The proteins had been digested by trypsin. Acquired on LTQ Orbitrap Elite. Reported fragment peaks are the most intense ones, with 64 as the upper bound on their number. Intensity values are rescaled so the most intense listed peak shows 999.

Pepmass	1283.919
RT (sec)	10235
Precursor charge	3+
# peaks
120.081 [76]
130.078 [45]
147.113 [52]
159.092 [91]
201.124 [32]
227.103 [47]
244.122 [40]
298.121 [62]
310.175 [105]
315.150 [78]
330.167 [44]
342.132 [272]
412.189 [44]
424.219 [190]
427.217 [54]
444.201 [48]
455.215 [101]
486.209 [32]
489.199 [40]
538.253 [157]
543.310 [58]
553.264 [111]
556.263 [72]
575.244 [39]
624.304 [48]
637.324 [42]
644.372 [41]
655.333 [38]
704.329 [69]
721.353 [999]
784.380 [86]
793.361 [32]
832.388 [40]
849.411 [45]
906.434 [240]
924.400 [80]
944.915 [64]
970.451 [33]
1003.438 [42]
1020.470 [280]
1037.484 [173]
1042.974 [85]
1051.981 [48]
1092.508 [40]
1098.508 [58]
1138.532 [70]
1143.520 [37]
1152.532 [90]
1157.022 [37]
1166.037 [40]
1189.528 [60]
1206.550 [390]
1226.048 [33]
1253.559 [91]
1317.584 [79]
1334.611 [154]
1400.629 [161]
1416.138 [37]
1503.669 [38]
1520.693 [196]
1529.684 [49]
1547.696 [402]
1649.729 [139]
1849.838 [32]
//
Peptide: DKVSLTC[Methylthio]MITNFFPEDITVEWQWNGQPAENYK
Probability: 99%
Formula: C173H253N41O53S3 | Calculated monoisotopic mass: 3848.7525 Da | Bond coverage: 21 of 31 | Residues the ladder does not order: D1-L5, N11-F13, P14-I17, T18-V19
Assignments: 120.081 Imm-F, 147.113 y1, 159.092 Imm-W, 201.124 int(SL), 227.103 b2-17, 310.175 y2, 330.167 int(DIT), 342.132 int(PED), 424.219 y3, 455.215 int(PEDI), 486.209 int(QWNG), 489.199 int(FPED), 543.310 b5, 553.264 y4, 556.263 int(PEDIT), 575.244 int(PAENY), 624.304 y5, 644.372 b6, 655.333 int(PEDITV), 704.329 y6-17, 721.353 y6, 793.361 b7, 832.388 y7-17, 849.411 y7, 906.434 y8, 924.400 b8, 1003.438 y9-17, 1020.470 y9, 1037.484 b9, 1042.974 b18-17^2, 1092.508 b19-17^2, 1138.532 b10, 1143.520 y19-18^2, 1152.532 y19^2, 1157.022 b20-17^2, 1189.528 y10-17, 1206.550 y10, 1317.584 y11-17, 1334.611 y11, 1503.669 y12-17, 1520.693 y12, 1529.684 b13-17, 1649.729 y13, 1849.838 y15